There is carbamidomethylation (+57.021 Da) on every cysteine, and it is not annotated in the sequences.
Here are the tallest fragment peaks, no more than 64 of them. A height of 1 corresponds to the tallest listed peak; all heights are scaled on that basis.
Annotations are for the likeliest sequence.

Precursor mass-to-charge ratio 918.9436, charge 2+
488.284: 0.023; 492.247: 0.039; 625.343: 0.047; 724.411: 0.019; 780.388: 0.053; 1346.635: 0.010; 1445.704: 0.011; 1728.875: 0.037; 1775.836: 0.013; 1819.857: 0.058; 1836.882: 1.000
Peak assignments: 488.28 y4, 625.34 y5 +H, 724.41 y6 +V, 780.39 y12++, 492.25 b3 +NYK[+86.0368], 1836.88 p
Likeliest peptide: NYK[+86.0368]SEEEFVHINNK (tentative, 40%)
Neutral mass: 1835.873 Da

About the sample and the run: Source species: Mus musculus. Experimental condition: material: kidney. The proteins had been digested by trypsin. The data come from timsTOF Pro. Fragment m/z values are singly charged equivalents where a charge could be assigned, and as recorded otherwise.